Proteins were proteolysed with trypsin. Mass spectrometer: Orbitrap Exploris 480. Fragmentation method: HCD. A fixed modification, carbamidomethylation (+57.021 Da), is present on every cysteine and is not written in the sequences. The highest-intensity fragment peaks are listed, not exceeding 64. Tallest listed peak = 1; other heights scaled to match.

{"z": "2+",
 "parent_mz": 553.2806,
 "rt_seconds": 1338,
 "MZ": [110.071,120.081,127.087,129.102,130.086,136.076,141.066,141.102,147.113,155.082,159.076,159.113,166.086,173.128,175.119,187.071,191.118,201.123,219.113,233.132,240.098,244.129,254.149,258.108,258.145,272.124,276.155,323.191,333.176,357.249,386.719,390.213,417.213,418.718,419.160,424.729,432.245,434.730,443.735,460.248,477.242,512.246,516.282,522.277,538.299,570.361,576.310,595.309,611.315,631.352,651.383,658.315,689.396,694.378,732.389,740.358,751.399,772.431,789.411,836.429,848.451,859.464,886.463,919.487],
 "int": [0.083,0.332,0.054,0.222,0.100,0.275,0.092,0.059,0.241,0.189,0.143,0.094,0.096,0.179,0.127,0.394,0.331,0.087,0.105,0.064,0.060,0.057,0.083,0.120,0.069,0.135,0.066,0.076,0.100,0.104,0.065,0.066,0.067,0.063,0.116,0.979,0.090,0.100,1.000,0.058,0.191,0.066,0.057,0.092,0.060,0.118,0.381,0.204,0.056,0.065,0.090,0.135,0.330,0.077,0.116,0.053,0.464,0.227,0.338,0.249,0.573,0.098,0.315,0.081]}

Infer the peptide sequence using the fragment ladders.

With m/z 553.2806 and charge 2+, the precursor has a neutral mass of 1104.547 Da.

y ladder, read from the C-terminal end, beginning with water plus a proton (19.018):
y1 147.113: +128.095 = K
y2 276.155: +129.042 = E
y3 333.176: +57.021 = G
y4 432.245: +99.069 = V
y5 595.309: +163.064 = Y
y6 694.378: +99.069 = V
y7 751.399: +57.021 = G
y8 848.451: +97.052 = P
y9 919.487: +71.036 = A
Delta (MH+ - last y): 186.07 = a gap that may be W, or A + D, or E + G (this step gives no order)

b ions in order from the N-terminus, measured from a proton (1.007):
b? 187.071: +186.064 = a gap that may be W, or A + D, or E + G (this step gives no order)
b? 258.108: +71.037 = A

Putting the steps together: <gap 186.064>APGVYVGEK. This is not a full sequence.

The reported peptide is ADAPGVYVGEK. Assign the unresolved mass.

186.064 = AD (calculated 186.064)
Peptide mass: 1104.545 Da (calculated).

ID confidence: secure
Labelled peaks: 147.11 = y1, 276.16 = y2, 333.18 = y3, 432.25 = y4, 595.31 = y5, 694.38 = y6, 751.40 = y7, 848.45 = y8, 424.73 = y8++, 919.49 = y9, 460.25 = y9++, 187.07 = b2, 258.11 = b3, 129.10 = y1-H2O, 130.09 = y1-NH3, 258.15 = y2-H2O, 240.10 = b3-H2O, 159.08 = a2, 254.15 = int PGV, 417.21 = int PGVY, 516.28 = int PGVYV, 136.08 = immonium Y